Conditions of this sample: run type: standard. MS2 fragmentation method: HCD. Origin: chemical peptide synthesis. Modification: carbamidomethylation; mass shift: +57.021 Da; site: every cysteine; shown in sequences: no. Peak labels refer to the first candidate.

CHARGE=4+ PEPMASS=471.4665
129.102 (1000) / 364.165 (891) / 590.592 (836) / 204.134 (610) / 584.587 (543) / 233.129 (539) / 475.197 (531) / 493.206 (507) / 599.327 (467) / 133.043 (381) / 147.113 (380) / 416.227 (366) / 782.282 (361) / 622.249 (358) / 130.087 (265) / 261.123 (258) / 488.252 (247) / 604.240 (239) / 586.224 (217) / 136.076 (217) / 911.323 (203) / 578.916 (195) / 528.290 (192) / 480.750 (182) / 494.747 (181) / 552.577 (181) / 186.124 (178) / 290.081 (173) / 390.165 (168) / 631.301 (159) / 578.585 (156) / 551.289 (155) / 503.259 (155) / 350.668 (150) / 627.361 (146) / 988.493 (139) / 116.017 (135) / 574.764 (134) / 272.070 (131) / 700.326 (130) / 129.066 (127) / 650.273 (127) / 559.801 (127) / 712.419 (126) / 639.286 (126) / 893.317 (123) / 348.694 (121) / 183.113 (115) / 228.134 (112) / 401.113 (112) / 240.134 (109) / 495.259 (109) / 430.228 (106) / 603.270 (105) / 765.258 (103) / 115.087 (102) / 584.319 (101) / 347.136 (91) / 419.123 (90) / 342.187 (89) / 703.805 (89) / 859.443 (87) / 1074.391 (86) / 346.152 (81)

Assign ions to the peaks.
- y1, 147.113
- y2, 204.134
- y3, 364.165
- y4, 493.206
- y5, 622.249
- y6, 782.282
- y7, 911.323
- y8, 1074.391
- y9 2+, 586.224
- y10 2+, 650.273
- y13 3+, 552.577
- y14 3+, 590.592
- b2, 228.134
- b5, 584.319
- b6, 712.419
- b9 2+, 551.289
- b10 2+, 631.301
- y1-H2O, 129.102
- y1-NH3, 130.087
- y2-H2O, 186.124
- y3-H2O, 346.152
- y3-NH3, 347.136
- y4-H2O, 475.197
- y5-H2O, 604.240
- y6-NH3, 765.258
- y7-H2O, 893.317
- int(PY-CO), 233.129
- int(PY), 261.123
- int(EC-H2O), 272.070
- int(EC), 290.081
- int(NAR), 342.187
- int(PYE), 390.165
- int(ECE-H2O), 401.113
- int(ECE), 419.123
- immonium C(cam), 133.043
- immonium Y, 136.076

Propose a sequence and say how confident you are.
INAREKPYECEECGK
Probability: 99%

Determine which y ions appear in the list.
y1, y2, y3, y4, y5, y6, y7, y8, y9, y10, y13 and y14.

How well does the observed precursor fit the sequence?
Theoretical m/z = 471.4660, thus error = +1.0 ppm.

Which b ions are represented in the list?
b2, b5, b6, b9 and b10.

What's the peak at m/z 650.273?
The ion at m/z 650.273 is y10 2+, corresponding to the last 10 residues (KPYECEECGK), charge 2+.